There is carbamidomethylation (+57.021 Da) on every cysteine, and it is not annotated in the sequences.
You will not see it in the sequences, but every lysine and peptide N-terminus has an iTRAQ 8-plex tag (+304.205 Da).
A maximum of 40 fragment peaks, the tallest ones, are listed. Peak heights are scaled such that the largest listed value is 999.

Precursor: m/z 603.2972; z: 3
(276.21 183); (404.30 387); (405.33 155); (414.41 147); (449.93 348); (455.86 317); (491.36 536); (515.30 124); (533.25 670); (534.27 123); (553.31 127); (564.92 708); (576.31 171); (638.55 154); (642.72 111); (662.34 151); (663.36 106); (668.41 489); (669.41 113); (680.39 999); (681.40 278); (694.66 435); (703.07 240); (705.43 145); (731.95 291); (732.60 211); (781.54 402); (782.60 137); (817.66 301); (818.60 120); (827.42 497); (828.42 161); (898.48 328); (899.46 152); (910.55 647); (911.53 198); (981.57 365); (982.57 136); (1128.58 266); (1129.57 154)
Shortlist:
- TFDLEAM[Oxidation]FEQTR	0.99
PTMs: oxidation on M7
Molecular formula: C72[13C]7H122N19[15N]O26S
Bonds covered: 10 of 11
Stretches of unproven order: T1-F2
Interpreted peaks: 276.21 = y2+, 404.30 = y3+, 414.41 = y6++, 449.93 = y7++, 491.36 = b6++, 515.30 = y4-H2O+, 533.25 = y4+, 534.27 = y4+ M+1, 553.31 = b2+, 564.92 = b7++, 638.55 = b8++, 662.34 = y5-H2O+, 668.41 = b3+, 669.41 = b3+ M+1, 680.39 = y5+, 681.40 = y5+ M+1, 703.07 = b9++, 781.54 = b4+, 782.60 = b4+ M+1, 817.66 = b11++, 827.42 = y6+, 828.42 = y6+ M+1, 898.48 = y7+, 899.46 = y7+ M+1, 910.55 = b5+, 911.53 = b5+ M+1, 981.57 = b6+, 982.57 = b6+ M+1, 1128.58 = b7+, 1129.57 = b7+ M+1

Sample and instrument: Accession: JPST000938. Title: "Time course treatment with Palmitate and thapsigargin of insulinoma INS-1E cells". Sample organism: Rattus rattus. Sample conditions: material: INS-1E insulinoma cells; strain: INS-1E. The proteins underwent trypsin digestion. Instrument and fragmentation method: LTQ Orbitrap Velos, CID. Fragment m/z values are accurate only to about 0.5.